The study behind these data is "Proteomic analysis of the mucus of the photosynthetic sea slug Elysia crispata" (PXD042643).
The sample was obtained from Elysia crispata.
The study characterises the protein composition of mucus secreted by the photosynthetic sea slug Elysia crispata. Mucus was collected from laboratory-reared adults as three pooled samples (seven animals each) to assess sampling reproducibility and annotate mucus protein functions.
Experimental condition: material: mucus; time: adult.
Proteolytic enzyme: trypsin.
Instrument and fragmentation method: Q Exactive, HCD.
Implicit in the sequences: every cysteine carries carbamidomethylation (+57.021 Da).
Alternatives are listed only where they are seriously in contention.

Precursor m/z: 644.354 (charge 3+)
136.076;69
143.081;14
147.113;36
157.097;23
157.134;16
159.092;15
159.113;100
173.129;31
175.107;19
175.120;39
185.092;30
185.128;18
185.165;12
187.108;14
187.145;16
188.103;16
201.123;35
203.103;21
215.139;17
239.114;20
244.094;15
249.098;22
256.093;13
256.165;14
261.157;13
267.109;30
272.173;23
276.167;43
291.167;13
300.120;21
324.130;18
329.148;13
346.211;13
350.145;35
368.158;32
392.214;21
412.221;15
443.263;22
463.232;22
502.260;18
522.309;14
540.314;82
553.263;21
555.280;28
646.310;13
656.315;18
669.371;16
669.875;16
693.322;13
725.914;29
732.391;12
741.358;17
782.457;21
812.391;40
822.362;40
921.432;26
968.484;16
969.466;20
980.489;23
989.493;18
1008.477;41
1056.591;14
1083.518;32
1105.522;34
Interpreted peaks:
175.12,y1
276.17,y2
502.26,y4
669.37,y11(2+)
725.91,y12(2+)
782.46,y13(2+)
267.11,b2
368.16,b3
980.49,y8-17
249.10,b2-18
350.15,b3-18
463.23,b4-18
239.11,a2
669.88,y11(2+) 13C
Peptide: (ac)-SHTILLVQPNQRPETR, 90%
Modified residues: acetylation on the N-terminus; Calculated monoisotopic mass: 1930.0385 Da; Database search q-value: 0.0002; Observed mass: 1930.040 Da